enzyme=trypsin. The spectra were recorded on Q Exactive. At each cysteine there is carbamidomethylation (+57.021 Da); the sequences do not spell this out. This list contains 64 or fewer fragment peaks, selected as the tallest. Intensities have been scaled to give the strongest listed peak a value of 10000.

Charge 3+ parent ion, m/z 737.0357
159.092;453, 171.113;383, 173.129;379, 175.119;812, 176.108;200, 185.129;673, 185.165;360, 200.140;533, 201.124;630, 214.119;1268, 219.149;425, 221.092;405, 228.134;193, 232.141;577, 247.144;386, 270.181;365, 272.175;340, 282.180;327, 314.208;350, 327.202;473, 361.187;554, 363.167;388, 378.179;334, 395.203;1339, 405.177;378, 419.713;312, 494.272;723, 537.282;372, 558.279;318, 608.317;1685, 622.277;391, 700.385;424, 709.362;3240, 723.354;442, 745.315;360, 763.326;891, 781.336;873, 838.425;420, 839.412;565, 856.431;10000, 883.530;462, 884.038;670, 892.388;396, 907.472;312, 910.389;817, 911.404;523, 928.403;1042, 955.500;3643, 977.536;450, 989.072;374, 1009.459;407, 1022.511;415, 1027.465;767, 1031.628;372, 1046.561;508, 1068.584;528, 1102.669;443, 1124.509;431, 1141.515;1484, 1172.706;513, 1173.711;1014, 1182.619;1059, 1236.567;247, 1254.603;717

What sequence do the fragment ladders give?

The precursor ion (m/z 737.0357, charge 3+) has a neutral mass of 2208.085 Da.

The y-ion series, read from the C-terminus, with a start of 19.018 (water plus a proton):
y1 175.119: +156.101 = R
y2 232.141: +57.022 = G
y3 395.203: +163.062 = Y
y4 494.272: +99.069 = V
y5 608.317: +114.045 = N
y6 709.362: +101.045 = T
y7 856.431: +147.069 = F
y8 955.500: +99.069 = V
y9 1068.584: +113.084 = L/I
y10 1182.619: +114.035 = N
Difference between MH+ and the last y ion: 1026.47 = an unassigned stretch

In the b series, reading runs from the N-terminus and begins at a proton (1.007):
b2 221.092: +220.085 = a gap, perhaps G + Y
b? 781.336: +560.244 = an unassigned stretch
b? 928.403: +147.067 = F
b? 1027.465: +99.062 = V
b? 1141.515: +114.050 = N
b? 1254.603: +113.088 = L/I

These steps get as far as [220.085][560.244]FVNLVFTNVYGR, leaving the gaps open. Each L may be isoleucine.

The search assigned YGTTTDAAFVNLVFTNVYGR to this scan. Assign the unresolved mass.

YG weighs 220.085, for the gap of 220.085.
TTTDAA weighs 560.244, for the gap of 560.244.
Whole peptide: calculated 2208.085 Da, measured 2208.085.

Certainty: 99%
Fragment assignments: 856.431 y7 | 955.500 y8 | 709.362 y6 | 608.317 y5 | 1141.515 b11 | 395.203 y3 | 214.119 internal-VN | 1182.619 y10 | 928.403 b9 | 763.326 b8-H2O | 781.336 b8 | 910.389 b9-H2O | 175.119 y1 | 1027.465 b10 | 494.272 y4 | 1254.603 b12 | 232.141 y2 | 839.412 y7-NH3 | 361.187 internal-FVN | 200.140 internal-NL-CO | 1068.584 y9 | 327.202 internal-VNL | 219.149 internal-FV-CO | 838.425 y7-H2O | 1009.459 b10-H2O | 221.092 b2 | 363.167 internal-FTN | 247.144 internal-FV | 405.177 b4-H2O | 378.179 y3-NH3 | 419.713 y7-H2O^2+ | 228.134 internal-NL